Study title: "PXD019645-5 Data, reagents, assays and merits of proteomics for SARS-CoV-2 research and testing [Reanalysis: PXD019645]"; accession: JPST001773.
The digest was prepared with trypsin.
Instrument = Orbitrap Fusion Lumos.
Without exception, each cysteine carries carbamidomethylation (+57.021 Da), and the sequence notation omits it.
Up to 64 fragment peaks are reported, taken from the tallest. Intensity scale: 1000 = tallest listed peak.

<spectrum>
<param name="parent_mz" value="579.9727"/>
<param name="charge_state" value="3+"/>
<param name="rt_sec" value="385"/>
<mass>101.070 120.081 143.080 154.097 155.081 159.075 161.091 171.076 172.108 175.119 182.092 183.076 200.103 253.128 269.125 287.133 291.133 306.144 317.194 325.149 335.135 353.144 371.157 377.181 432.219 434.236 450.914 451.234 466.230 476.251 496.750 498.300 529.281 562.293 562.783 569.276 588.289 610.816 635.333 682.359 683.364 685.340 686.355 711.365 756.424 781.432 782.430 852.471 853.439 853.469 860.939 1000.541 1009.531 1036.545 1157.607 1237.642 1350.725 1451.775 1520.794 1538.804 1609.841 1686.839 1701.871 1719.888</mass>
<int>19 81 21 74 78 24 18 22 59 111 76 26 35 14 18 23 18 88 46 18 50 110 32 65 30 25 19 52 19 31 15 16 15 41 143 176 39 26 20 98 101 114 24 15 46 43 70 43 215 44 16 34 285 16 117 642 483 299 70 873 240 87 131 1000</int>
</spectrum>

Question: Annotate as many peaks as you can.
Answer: y1 +R = 175.119; y3 +FE = 451.234; y4 +H = 588.289; y5 +P = 685.340; y8 +RPA = 1009.531; y9 2+ +D = 562.783; y10 +I = 1237.642; y11 +L = 1350.725; y12 +T = 1451.775; y13 +S = 1538.804; y14 +A = 1609.841; b2 +QA = 200.103; b3 +S = 287.133; y8-NH3 2+ = 496.750; y10-NH3 2+ = 610.816; y13-H2O = 1520.794; b2-H2O = 182.092; b2-NH3 = 183.076; b3-H2O = 269.125; b4-NH3 = 371.157; b7-H2O = 711.365; b8-H2O 2+ = 434.236; b10-NH3 = 1036.545; b12-H2O 2+ = 635.333; a1 = 101.070; a2 = 172.108; internal LIDR = 498.300; F immonium = 120.081

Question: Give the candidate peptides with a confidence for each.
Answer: QASTLIDRPAPHFER
Conf.: 99%
Likely also present: TGFAVIHDAAR (2+), giving b2 = 159.075; b3 = 306.144; y3 = 317.194; b4 = 377.181; y4 = 432.219; b5 = 476.251; y5 = 569.276; y6 = 682.359; y7 = 781.432; y8 = 852.471